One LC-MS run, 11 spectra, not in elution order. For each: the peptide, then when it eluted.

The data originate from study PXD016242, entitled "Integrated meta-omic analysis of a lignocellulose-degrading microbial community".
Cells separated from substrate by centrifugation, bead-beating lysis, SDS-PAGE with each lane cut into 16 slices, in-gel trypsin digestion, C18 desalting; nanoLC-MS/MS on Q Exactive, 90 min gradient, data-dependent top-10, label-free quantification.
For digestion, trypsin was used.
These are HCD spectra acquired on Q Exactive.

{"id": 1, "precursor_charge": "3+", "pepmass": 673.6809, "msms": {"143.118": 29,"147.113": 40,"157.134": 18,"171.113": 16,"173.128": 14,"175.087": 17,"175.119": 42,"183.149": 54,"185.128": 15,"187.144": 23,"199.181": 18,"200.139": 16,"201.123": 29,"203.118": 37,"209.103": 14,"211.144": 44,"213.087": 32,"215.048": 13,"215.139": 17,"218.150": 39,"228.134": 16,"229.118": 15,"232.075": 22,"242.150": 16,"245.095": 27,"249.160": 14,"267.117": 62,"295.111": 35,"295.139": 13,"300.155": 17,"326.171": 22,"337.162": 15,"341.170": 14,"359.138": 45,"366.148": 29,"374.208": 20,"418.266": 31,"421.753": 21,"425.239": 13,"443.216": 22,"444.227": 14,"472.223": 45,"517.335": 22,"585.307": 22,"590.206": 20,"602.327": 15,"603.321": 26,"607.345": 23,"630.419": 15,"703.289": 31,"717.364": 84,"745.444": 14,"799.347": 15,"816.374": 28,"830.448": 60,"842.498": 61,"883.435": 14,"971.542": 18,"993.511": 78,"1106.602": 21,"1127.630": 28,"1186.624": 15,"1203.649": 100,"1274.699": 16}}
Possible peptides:
  M(+15.99)FAIEHFGVEPDIVSIAK [near certain]
Fragment annotation: 147.113 y1; 200.139 y2-H2O; 201.123 y2-NH3; 218.150 y2; 267.117 a2; 295.111 b2; 326.171 internal VEP; 366.148 b3; 418.266 y4; 421.753 y8++; 425.239 internal PDIV; 517.335 y5; 630.419 y6; 745.444 y7; 842.498 y8; 971.542 y9; 1127.630 y11; 1274.699 y12
Probably co-isolated: AC(+57.02)PM(+15.99)NLLPLYLNNNSIR (3+, m/z 673.68): 175.119 y1; 232.075 b2; 590.206 b5; 603.321 y5; 703.289 b6; 717.364 y6; 816.374 b7; 830.448 y7; 993.511 y8; 1106.602 y9; 1203.649 y10
RT (min): 48.5

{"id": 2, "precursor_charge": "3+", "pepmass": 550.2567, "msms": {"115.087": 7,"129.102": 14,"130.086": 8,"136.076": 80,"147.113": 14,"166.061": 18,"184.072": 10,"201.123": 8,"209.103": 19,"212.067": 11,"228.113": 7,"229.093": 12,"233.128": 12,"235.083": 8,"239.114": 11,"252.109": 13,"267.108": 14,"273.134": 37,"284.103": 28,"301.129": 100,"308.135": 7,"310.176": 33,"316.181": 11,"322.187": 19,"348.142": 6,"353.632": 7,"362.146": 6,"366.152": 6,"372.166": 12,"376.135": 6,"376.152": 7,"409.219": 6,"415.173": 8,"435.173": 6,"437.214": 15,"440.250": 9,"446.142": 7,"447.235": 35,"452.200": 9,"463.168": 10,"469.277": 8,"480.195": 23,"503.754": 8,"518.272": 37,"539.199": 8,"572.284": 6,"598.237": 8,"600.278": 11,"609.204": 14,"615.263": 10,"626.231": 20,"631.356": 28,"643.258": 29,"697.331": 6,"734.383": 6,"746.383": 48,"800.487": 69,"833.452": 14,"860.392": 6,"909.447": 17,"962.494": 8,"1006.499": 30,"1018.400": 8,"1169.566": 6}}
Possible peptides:
  NNNHYPYDLAHYK [near certain]
Fragment annotation: 129.102 y1-H2O; 130.086 y1-NH3; 136.076 Y immonium; 147.113 y1; 209.103 internal AH; 212.067 b2-NH3; 229.093 b2; 252.109 internal NH; 273.134 internal HY-CO; 301.129 internal HY; 310.176 y2; 316.181 y5++; 322.187 internal LAH; 362.146 b6-NH3++; 366.152 internal NNH; 372.166 internal AHY; 376.152 internal PYD; 415.173 internal NHY; 437.214 internal DLAH; 447.235 y3; 452.200 a4; 463.168 b4-NH3; 480.195 b4; 503.754 y8++; 518.272 y4; 615.263 a5; 626.231 b5-NH3; 631.356 y5; 643.258 b5; 697.331 internal PYDLAH; 746.383 y6; 909.447 y7; 1006.499 y8; 1018.400 b8; 1169.566 y9
RT (min): 19.2

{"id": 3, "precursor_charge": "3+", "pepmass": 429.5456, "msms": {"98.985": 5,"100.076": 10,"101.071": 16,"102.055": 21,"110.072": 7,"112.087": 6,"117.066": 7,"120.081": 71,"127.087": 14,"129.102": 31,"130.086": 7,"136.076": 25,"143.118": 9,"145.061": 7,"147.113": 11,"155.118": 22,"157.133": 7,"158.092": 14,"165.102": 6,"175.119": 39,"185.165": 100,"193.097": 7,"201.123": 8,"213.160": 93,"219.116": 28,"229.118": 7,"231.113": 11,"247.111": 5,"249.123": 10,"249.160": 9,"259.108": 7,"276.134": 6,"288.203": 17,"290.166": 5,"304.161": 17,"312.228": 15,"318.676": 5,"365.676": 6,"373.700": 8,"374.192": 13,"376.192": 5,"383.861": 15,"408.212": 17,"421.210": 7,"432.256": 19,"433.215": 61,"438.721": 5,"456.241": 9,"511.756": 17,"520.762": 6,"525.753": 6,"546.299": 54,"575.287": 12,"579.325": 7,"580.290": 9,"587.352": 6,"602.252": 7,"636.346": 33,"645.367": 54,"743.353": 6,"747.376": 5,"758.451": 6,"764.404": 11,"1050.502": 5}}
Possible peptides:
  M(+15.99)VEFQGFKER [near certain]
Fragment annotation: 101.071 Q immonium; 102.055 E immonium; 112.087 R-NH3 immonium; 120.081 F immonium; 158.092 y1-NH3; 175.119 y1; 219.116 a2; 247.111 b2; 290.166 y4++; 304.161 y2; 318.676 y5++; 373.700 y6-H2O++; 374.192 y6-NH3++; 408.212 p-CH4SO+++; 432.256 y3; 456.241 y7++; 511.756 y8-H2O++; 520.762 y8++; 579.325 y4; 636.346 y5; 747.376 y6-NH3; 764.404 y6
RT (min): 21.4

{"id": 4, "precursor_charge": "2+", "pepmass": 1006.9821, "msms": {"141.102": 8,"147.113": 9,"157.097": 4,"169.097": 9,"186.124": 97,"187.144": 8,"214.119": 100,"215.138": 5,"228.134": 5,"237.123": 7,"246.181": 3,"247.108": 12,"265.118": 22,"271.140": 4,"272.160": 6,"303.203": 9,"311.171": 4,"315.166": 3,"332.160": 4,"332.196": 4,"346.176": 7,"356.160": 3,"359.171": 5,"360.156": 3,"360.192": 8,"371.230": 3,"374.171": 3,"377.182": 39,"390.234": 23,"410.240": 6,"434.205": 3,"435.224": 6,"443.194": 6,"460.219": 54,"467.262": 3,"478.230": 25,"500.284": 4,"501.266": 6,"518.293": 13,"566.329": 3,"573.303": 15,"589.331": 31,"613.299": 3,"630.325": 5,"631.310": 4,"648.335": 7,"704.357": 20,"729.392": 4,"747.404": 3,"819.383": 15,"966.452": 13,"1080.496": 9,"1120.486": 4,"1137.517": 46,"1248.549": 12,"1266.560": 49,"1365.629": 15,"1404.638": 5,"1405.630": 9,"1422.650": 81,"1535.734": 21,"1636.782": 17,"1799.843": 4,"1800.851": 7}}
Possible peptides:
  NVYTIGVEGNFDDAQSGVK [near certain]
Fragment annotation: 147.113 y1; 157.097 internal GV; 186.124 a2; 187.144 internal TI-CO; 214.119 b2; 215.138 internal TI; 237.123 internal YT-CO; 246.181 y2; 247.108 internal YT-H2O; 265.118 internal YT; 272.160 internal TIG; 303.203 y3; 359.171 b3-H2O; 360.156 b3-NH3; 371.230 internal TIGV; 377.182 b3; 390.234 y4; 435.224 internal YTIG; 460.219 b4-H2O; 478.230 b4; 500.284 y5-H2O; 501.266 y5-NH3; 518.293 y5; 573.303 b5-H2O; 589.331 y6; 630.325 b6-H2O; 631.310 b6-NH3; 648.335 b6; 704.357 y7; 729.392 b7-H2O; 747.404 b7; 819.383 y8; 966.452 y9; 1080.496 y10; 1120.486 y11-NH3; 1137.517 y11; 1248.549 y12-H2O; 1266.560 y12; 1365.629 y13; 1404.638 y14-H2O; 1405.630 y14-NH3; 1422.650 y14; 1535.734 y15; 1636.782 y16; 1799.843 y17; 1800.851 y17 isotope
RT (min): 37.3

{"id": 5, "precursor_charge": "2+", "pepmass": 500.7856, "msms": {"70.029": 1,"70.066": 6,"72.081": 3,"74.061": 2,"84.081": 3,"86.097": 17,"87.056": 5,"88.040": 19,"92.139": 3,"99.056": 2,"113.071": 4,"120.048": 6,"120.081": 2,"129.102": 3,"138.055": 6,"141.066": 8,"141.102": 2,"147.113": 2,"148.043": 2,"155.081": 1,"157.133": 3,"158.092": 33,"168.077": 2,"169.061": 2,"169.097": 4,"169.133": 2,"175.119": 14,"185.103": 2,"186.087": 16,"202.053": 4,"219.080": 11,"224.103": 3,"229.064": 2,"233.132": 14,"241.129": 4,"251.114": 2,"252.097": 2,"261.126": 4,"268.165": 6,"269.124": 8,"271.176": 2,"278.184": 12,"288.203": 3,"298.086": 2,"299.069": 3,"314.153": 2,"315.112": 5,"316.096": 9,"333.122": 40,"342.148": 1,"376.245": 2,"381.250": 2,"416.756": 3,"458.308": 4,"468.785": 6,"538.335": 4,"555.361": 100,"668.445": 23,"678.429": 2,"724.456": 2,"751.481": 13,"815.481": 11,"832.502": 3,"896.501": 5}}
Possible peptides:
  NAM(+15.99)IPAVLR [near certain]
Fragment annotation: 70.066 P immonium; 72.081 V immonium; 86.097 L/I immonium; 87.056 a1; 141.102 internal PA-CO; 158.092 a2; 168.077 b2-H2O; 169.061 b2-NH3; 169.097 internal PA; 175.119 y1; 186.087 b2; 219.080 internal AM(+15.99); 233.132 internal M(+15.99)I-CO; 261.126 internal M(+15.99)I; 268.165 internal PAV; 269.124 b3-CH4SO; 271.176 y2-NH3; 278.184 y5++; 288.203 y2; 315.112 b3-H2O; 316.096 b3-NH3; 333.122 b3; 381.250 internal IPAV; 458.308 y4; 468.785 p-CH4SO++; 538.335 y5-NH3; 555.361 y5; 668.445 y6; 751.481 y7-CH4SO; 815.481 y7
RT (min): 28.6

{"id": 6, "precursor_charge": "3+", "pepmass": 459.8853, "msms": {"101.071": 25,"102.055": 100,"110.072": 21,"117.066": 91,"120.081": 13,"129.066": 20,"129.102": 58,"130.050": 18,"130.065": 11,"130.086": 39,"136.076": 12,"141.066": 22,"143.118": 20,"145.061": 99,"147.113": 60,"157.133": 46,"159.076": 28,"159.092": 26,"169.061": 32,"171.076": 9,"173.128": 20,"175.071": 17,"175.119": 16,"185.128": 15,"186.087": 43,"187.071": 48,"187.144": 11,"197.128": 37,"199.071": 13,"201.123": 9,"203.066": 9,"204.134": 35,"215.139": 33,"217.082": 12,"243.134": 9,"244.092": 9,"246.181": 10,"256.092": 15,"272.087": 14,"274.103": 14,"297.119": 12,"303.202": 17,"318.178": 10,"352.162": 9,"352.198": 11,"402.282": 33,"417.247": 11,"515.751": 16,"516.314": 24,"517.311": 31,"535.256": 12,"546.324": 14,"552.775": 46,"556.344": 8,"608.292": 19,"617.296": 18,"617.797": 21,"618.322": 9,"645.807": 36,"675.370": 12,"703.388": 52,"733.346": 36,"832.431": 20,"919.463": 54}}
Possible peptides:
  SGEGQSEWDRVK [near certain]
Fragment annotation: 101.071 Q immonium; 102.055 E immonium; 117.066 a2; 129.102 y1-H2O; 130.086 y1-NH3; 145.061 b2; 147.113 y1; 159.076 internal GE-CO; 159.092 W immonium; 169.061 internal GE-H2O; 186.087 internal GQ; 187.071 internal GE; 199.071 internal SE-H2O; 217.082 internal SE; 244.092 internal GEG; 246.181 y2; 256.092 b3-H2O; 274.103 b3; 352.198 y5++; 402.282 y3; 515.751 y8-NH3++; 517.311 y4; 552.775 y9++; 608.292 y10-H2O++; 617.296 y10++; 617.797 y10++ isotope; 645.807 y11++; 703.388 y5; 832.431 y6; 919.463 y7
RT (min): 16.1

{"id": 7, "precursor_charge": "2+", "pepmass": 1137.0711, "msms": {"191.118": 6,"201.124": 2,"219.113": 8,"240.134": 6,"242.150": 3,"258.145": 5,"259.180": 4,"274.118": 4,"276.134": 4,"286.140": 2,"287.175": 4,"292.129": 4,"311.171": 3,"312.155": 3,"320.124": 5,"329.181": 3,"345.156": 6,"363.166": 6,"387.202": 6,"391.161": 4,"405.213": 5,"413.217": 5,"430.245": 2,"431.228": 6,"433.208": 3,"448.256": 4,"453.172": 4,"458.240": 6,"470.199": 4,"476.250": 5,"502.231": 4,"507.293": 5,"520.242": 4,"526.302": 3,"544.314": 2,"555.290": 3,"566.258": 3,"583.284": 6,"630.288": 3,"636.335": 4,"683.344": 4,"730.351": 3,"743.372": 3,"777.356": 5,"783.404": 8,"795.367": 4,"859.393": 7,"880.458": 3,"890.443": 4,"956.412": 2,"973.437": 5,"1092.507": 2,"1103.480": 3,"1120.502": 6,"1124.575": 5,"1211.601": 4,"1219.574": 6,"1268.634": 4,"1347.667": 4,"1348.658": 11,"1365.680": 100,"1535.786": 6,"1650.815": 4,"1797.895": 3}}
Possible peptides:
  AFGSLFDGIPGSGGNLFENFVK [near certain]
Fragment annotation: 191.118 a2; 201.124 internal SL; 219.113 b2; 240.134 internal GSL-H2O; 258.145 internal GSL; 274.118 internal FGS-H2O; 276.134 b3; 286.140 internal DGI; 292.129 internal FGS; 320.124 internal FDG; 345.156 b4-H2O; 363.166 b4; 391.161 internal FEN; 405.213 internal FGSL; 433.208 internal LFDG; 448.256 a5; 458.240 b5-H2O; 470.199 internal PGSGGN; 476.250 b5; 507.293 y4; 636.335 y5; 683.344 y13++; 777.356 b8-H2O; 783.404 y6; 795.367 b8; 890.443 b9-H2O; 1124.575 y10; 1211.601 y11; 1268.634 y12; 1347.667 y13-H2O; 1348.658 y13-NH3; 1365.680 y13; 1535.786 y15; 1650.815 y16; 1797.895 y17
RT (min): 69.2

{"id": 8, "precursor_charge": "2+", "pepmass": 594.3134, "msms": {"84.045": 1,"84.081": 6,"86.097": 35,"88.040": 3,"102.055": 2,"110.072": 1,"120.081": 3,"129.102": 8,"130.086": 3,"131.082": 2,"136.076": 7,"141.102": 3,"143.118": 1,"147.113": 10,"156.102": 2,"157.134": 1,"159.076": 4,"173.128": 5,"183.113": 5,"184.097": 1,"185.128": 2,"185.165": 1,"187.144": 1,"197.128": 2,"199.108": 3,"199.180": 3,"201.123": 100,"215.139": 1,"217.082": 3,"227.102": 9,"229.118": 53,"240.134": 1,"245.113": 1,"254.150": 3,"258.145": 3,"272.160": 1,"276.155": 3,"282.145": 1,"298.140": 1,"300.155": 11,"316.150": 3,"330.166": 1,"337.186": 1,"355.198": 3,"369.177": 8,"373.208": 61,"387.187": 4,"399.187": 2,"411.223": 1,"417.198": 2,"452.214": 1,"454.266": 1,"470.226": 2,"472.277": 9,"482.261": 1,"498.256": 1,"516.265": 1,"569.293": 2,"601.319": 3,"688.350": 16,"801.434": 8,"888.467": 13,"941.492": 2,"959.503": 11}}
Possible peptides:
  DLASLSEVPEK [near certain]
Fragment annotation: 84.045 E-H2O immonium; 84.081 K-NH3 immonium; 86.097 L/I immonium; 88.040 a1; 102.055 E immonium; 129.102 y1-H2O; 130.086 y1-NH3; 131.082 internal AS-CO; 147.113 y1; 157.134 internal LA-CO; 159.076 internal AS; 185.128 internal LA; 197.128 internal VP; 199.108 internal PE-CO; 201.123 a2; 217.082 internal SE; 227.102 internal PE; 229.118 b2; 258.145 y2-H2O; 272.160 a3; 276.155 y2; 282.145 b3-H2O; 298.140 internal SEV-H2O; 300.155 b3; 316.150 internal SEV; 330.166 internal LSE; 355.198 y3-H2O; 369.177 b4-H2O; 373.208 y3; 387.187 b4; 417.198 internal SLSE; 454.266 y4-H2O; 472.277 y4; 482.261 b5-H2O; 569.293 b6-H2O; 601.319 y5; 688.350 y6; 801.434 y7; 888.467 y8; 941.492 y9-H2O; 959.503 y9
RT (min): 32.1

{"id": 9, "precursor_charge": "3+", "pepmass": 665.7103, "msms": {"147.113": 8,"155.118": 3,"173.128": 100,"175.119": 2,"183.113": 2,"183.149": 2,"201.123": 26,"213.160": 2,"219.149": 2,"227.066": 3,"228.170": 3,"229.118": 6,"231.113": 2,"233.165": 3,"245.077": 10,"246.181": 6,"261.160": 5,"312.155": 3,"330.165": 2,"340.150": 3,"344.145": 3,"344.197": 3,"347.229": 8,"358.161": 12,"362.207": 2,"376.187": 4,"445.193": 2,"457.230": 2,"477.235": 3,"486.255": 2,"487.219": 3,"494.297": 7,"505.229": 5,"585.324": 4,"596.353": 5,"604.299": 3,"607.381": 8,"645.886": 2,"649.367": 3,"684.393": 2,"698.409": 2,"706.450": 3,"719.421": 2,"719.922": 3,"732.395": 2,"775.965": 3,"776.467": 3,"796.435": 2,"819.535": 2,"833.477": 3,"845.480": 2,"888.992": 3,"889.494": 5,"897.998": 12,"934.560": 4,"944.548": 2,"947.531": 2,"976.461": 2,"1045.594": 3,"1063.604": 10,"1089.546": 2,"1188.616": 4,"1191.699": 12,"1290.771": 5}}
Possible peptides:
  TVEDLFVKEDLVLFTVK [near certain]
Fragment annotation: 147.113 y1; 173.128 a2; 183.113 b2-H2O; 201.123 b2; 213.160 internal LV; 227.066 internal ED-H2O; 228.170 y2-H2O; 229.118 internal VE; 233.165 internal LF-CO; 245.077 internal ED; 246.181 y2; 261.160 internal LF; 312.155 b3-H2O; 330.165 b3; 340.150 internal EDL-H2O; 344.145 internal VED; 344.197 internal LFT-H2O; 347.229 y3; 358.161 internal EDL; 362.207 internal LFT; 376.187 internal DLF; 445.193 b4; 457.230 internal VEDL; 486.255 internal KEDL; 494.297 y4; 505.229 internal EDLF; 596.353 y10++; 607.381 y5; 645.886 y11++; 706.450 y6; 719.421 y12++; 719.922 y12++ isotope; 775.965 y13++; 776.467 y13++ isotope; 819.535 y7; 833.477 y14++; 888.992 y15-H2O++; 889.494 y15-H2O++ isotope; 897.998 y15++; 934.560 y8; 947.531 y16++; 1045.594 y9-H2O; 1063.604 y9; 1191.699 y10; 1290.771 y11
RT (min): 58.9

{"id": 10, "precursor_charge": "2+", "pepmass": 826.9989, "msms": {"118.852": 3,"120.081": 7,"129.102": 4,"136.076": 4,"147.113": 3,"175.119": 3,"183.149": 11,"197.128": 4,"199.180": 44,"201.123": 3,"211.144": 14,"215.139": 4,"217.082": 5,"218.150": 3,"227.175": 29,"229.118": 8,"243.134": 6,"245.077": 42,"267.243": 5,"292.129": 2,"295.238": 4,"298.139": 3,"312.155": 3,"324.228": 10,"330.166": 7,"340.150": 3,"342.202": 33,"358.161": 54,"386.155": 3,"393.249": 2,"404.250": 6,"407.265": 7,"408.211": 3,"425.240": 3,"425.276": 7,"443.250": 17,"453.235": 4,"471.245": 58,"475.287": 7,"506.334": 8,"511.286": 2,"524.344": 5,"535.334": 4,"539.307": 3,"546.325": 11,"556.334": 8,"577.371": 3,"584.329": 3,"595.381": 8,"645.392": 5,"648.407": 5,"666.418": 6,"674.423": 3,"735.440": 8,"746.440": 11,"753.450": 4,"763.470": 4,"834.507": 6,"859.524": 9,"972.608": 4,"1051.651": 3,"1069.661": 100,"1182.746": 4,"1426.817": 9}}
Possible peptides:
  LIDEIPIITVAASVAK [near certain]
Fragment annotation: 129.102 y1-H2O; 147.113 y1; 183.149 internal IP-CO; 197.128 internal IT-H2O; 199.180 a2; 201.123 y2-NH3; 211.144 internal IP; 215.139 internal IT; 217.082 internal DE-CO; 218.150 y2; 227.175 b2; 229.118 internal ID; 243.134 internal EI; 245.077 internal DE; 324.228 internal IPI; 340.150 internal IDE-H2O; 342.202 b3; 358.161 internal IDE; 404.250 y4; 425.276 internal PIIT; 443.250 a4; 453.235 b4-H2O; 471.245 b4; 475.287 y5; 524.344 internal PIITV; 535.334 y11++; 546.325 y6; 556.334 a5; 584.329 b5; 595.381 internal PIITVA; 645.392 y7; 746.440 y8; 859.524 y9; 972.608 y10; 1051.651 y11-H2O; 1069.661 y11; 1182.746 y12; 1426.817 y14
RT (min): 61.5

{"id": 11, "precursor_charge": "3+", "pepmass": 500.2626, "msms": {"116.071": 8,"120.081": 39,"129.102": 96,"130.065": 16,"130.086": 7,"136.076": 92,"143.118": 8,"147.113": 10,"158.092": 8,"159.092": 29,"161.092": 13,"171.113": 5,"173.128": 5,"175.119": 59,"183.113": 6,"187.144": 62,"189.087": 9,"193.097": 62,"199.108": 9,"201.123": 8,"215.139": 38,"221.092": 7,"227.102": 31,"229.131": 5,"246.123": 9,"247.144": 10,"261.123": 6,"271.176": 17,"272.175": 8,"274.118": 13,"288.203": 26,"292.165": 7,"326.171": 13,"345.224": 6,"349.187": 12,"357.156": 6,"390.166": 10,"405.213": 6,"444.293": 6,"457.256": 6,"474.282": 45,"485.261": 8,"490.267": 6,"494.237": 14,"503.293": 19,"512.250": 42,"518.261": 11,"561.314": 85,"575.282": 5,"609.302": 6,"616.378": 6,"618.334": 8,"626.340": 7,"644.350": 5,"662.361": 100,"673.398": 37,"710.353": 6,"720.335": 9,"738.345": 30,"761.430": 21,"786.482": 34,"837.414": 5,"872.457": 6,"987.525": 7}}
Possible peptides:
  GYKYPEVTSWIR [near certain]
Fragment annotation: 136.076 Y immonium; 158.092 y1-NH3; 159.092 W immonium; 161.092 internal TS-CO; 173.128 internal VT-CO; 175.119 y1; 183.113 internal VT-H2O; 189.087 internal TS; 193.097 a2; 199.108 internal PE-CO; 201.123 internal VT; 221.092 b2; 227.102 internal PE; 229.131 y3-NH3++; 246.123 internal SW-CO; 261.123 internal YP; 271.176 y2-NH3; 274.118 internal SW; 288.203 y2; 292.165 internal YK; 326.171 internal PEV; 349.187 b3; 390.166 internal YPE; 457.256 y3-NH3; 474.282 y3; 485.261 y8-H2O++; 494.237 b4-H2O; 512.250 b4; 518.261 internal KYPE; 561.314 y4; 609.302 b5; 644.350 y5-H2O; 662.361 y5; 710.353 a6; 720.335 b6-H2O; 738.345 b6; 761.430 y6; 837.414 b7; 872.457 y7-H2O; 987.525 y8
RT (min): 34.8